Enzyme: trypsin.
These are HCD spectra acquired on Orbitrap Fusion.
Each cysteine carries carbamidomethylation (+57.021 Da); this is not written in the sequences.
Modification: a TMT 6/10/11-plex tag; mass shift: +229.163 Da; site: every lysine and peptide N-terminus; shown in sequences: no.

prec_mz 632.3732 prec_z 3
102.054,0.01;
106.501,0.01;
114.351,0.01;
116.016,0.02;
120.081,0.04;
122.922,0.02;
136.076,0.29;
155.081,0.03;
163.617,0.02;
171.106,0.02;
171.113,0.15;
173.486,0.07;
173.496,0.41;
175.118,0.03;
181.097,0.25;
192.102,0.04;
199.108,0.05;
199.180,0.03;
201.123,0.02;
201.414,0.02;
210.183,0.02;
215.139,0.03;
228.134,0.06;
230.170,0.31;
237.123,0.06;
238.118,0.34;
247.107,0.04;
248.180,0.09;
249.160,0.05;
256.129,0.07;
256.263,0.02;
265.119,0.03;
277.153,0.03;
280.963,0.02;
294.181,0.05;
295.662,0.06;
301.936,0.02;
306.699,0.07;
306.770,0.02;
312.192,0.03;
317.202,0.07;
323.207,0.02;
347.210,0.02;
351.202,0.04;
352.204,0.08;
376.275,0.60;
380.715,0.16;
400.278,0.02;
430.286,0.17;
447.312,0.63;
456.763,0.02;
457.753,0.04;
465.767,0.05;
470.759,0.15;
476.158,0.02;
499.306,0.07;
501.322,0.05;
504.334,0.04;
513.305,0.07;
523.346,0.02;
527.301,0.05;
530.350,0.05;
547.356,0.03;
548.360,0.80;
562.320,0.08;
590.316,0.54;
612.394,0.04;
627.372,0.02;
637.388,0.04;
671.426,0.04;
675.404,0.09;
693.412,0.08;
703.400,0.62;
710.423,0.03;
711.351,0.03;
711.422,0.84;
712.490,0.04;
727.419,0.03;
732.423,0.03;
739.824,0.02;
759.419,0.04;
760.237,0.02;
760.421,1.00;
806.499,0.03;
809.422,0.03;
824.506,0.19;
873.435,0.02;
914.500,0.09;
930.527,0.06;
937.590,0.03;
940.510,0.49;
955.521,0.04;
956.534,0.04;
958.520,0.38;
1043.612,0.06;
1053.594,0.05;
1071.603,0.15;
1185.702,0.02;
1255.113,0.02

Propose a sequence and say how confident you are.
SLCLGPTLIYTAK (99%)

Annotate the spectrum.
136.076 = imm(Y), 155.081 = int. GP, 171.113 = int. LG, 181.097 = int. PT-18, 199.108 = int. PT, 215.139 = int. TL, 230.170 = cleaved tag, 237.123 = int. YT-28, 238.118 = int. GPT-18, 247.107 = int. YT-18, 249.160 = int. IY-28, 256.129 = int. GPT, 265.119 = int. YT, 277.153 = int. IY, 294.181 = int. PTL-18, 312.192 = int. PTL, 317.202 = b1, 347.210 = y4-18^2, 376.275 = y1, 430.286 = b2, 447.312 = y2, 530.350 = y3-18, 548.360 = y3, 562.320 = a3, 590.316 = b3, 675.404 = a4, 693.412 = y4-18, 703.400 = b4, 711.422 = y4, 732.423 = a5, 760.421 = b5, 806.499 = y5-18, 824.506 = y5, 930.527 = a7, 937.590 = y6, 940.510 = b7-18, 958.520 = b7, 1043.612 = a8, 1053.594 = b8-18, 1071.603 = b8

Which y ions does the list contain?
y1, y2, y3, y4, y5 and y6.

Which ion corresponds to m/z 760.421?
The signal at m/z 760.421 corresponds to b5, namely the first 5 residues (SLCLG), charge 1+.